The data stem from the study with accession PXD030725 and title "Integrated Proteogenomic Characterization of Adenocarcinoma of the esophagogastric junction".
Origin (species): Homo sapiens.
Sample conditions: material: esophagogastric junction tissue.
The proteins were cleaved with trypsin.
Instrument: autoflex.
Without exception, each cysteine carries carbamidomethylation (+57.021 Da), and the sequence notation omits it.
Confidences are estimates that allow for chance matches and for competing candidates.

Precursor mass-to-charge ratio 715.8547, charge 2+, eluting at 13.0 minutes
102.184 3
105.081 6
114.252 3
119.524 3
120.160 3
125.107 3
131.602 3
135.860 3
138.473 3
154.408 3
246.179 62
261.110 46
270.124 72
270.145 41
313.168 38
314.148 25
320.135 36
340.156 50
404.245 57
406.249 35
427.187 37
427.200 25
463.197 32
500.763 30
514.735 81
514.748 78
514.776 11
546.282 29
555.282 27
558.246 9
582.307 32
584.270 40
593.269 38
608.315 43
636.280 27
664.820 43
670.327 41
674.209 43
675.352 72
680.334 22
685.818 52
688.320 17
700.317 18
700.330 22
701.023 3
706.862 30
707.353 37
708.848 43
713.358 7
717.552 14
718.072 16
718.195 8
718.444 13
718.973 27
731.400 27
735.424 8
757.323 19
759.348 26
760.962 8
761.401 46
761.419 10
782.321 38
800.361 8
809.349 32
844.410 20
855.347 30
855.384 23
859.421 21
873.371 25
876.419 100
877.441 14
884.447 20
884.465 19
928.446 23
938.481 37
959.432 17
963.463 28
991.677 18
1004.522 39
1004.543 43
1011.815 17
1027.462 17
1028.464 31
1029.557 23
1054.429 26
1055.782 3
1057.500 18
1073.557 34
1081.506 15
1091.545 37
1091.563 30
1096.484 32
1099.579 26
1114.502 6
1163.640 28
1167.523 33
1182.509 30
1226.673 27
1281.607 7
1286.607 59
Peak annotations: 246.179 [y2], 340.156 [b4], 404.245 [y4], 427.187 [b5], 546.282 [y10^2], 555.282 [b6], 584.270 [b12-H2O^2], 593.269 [b12^2], 670.327 [b7], 706.862 [p-H2O^2], 707.353 [p-NH3^2], 761.401 [y7], 782.321 [b8-NH3], 859.421 [y8-NH3], 876.419 [y8], 1004.522 [y9], 1027.462 [b10], 1073.557 [y10-H2O], 1091.563 [y10], 1096.484 [b11-H2O], 1114.502 [b11], 1167.523 [b12-H2O]
Peptide call: (+26)-AGNASKDEIDSAVK [tentative, 60%]
Measured neutral mass: 1429.695 Da